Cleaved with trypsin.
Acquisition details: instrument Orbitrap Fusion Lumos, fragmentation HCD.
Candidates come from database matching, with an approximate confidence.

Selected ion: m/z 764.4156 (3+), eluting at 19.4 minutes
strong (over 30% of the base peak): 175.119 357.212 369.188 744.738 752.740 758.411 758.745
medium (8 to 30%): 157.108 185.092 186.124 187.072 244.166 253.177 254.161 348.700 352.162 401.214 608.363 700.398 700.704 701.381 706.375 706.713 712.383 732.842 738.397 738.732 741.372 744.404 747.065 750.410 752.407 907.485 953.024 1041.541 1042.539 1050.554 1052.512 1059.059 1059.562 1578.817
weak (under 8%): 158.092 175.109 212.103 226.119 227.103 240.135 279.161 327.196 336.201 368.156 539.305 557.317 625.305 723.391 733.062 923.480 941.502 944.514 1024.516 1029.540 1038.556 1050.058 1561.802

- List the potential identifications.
  RPDQQLQGEGKIIDRRPER, 0.99

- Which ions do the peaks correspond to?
  y1 at 175.119; precursor-NH3+++ at 758.745; b3 at 369.188; precursor-H2O+++ at 758.411; y5++ at 357.212; y1-H2O at 157.108; b2 at 254.161; y3 at 401.214; b18-NH3++ at 1050.554; y18-NH3++ at 1059.562; b14 at 1578.817; y18+++ at 712.383; internal GE at 187.072; b9 at 1052.512; internal GK at 186.124; b3-NH3 at 352.162; y5-NH3++ at 348.700; b6 at 738.397; y16-H2O++ at 953.024; b18++ at 1059.059; b5 at 625.305; a9 at 1024.516; y4 at 557.317; internal PE at 227.103; b14-NH3 at 1561.802; y4++ at 279.161; y4-H2O at 539.305; b13-H2O++ at 723.391; b18-H2O++ at 1050.058; y1-NH3 at 158.092